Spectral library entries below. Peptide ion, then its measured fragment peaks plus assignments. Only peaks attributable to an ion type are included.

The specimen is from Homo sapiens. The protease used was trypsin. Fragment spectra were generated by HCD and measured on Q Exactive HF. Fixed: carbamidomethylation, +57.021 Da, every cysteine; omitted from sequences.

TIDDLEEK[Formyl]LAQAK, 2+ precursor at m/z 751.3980
129.103:84 (y(1)-18)
130.087:38 (y(1)-17)
147.113:78 (y(1))
187.145:999 (a(2))
197.129:33 (b(2)-18)
200.142:27 (y(2)-18)
201.124:53 (y(2)-17)
215.140:245 (b(2))
218.151:80 (y(2))
229.120:41 (int(ID))
243.138:27 (int(LE))
286.144:27 (int(EK[Formyl]))
328.199:42 (y(3)-18)
329.183:45 (y(3)-17)
330.170:59 (b(3))
344.146:67 (int(IDD))
346.212:73 (y(3))
397.175:32 (int(EEK[Formyl]-18))
415.184:36 (int(EEK[Formyl]))
417.251:146 (y(4))
427.180:68 (b(4)-18)
445.194:98 (b(4))
528.269:36 (int(LEEK[Formyl]))
530.330:115 (y(5))
540.270:34 (b(5)-18)
669.325:29 (b(12)-18^2+)
686.417:128 (y(6))
742.379:28 (precursor-18^2+)
815.467:150 (y(7))
927.479:29 (y(8)-17)
944.508:231 (y(8))
954.461:30 (b(8)-18)
1057.605:77 (y(9))
1172.639:76 (y(10))
1269.611:29 (y(11)-18)
1270.615:31 (y(11)-17)
1287.652:301 (y(11))
How sure: high